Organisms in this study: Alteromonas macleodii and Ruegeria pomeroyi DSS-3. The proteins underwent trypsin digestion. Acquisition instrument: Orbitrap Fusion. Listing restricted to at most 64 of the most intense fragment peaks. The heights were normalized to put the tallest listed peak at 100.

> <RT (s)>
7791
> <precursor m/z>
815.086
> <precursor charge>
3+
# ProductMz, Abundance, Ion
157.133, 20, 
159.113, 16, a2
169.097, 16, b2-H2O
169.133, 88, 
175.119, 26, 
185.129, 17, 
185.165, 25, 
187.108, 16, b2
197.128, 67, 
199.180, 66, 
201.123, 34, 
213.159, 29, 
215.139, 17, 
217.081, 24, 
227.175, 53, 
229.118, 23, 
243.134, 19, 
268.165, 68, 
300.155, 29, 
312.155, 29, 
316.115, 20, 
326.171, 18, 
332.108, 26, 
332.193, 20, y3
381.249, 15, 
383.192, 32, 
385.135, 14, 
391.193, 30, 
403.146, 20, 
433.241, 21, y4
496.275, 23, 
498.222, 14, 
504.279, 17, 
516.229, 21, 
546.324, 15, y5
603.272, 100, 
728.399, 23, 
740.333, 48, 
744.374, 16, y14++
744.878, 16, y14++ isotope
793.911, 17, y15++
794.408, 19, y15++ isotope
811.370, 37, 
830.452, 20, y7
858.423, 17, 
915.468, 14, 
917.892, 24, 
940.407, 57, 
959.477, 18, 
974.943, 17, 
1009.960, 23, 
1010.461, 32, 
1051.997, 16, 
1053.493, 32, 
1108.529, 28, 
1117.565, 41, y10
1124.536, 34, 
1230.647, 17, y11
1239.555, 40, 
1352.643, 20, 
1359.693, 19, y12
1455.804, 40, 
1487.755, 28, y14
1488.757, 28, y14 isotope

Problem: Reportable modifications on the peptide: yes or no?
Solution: No, none.

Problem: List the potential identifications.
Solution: {"VSEDALIEVGAEISAEHFLTGQK": 0.99}

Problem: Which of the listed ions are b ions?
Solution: b2.

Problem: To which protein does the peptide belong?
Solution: Large ribosomal subunit protein uL3 (rplC, Q5LLU6, Ruegeria pomeroyi), residues 85 to 107.